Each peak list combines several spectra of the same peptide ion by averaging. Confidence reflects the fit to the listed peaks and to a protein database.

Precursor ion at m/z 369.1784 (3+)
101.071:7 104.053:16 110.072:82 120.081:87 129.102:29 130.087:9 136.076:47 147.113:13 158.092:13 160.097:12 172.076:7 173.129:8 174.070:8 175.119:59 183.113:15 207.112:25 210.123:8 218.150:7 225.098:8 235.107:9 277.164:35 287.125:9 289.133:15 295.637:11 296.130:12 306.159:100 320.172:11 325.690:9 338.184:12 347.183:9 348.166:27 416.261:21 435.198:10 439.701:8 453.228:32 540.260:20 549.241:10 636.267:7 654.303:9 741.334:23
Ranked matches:
1) QVHSNSFMR (confidence 0.99)
Chemical formula: C46H72N16O14S
Theoretical neutral mass: 1104.5135 Da
Species: Escherichia coli
Order not shown by the fragments: Q1-V2
Peak assignments:
101.071	a1
104.053	imm(M)
110.072	imm(H)
120.081	imm(F)
158.092	y1-NH3
175.119	y1
207.112	int(SF-CO)
210.123	b2-H2O
225.098	int(HS)
235.107	int(SF)
289.133	y2-NH3
306.159	y2
347.183	b3-H2O
348.166	b3-NH3
435.198	b4-NH3
439.701	y7^2+
453.228	y3
540.260	y4
549.241	b5-NH3
636.267	b6-NH3
654.303	y5
741.334	y6

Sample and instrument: Sample source (organism): Escherichia coli. Fragmentation was carried out by HCD.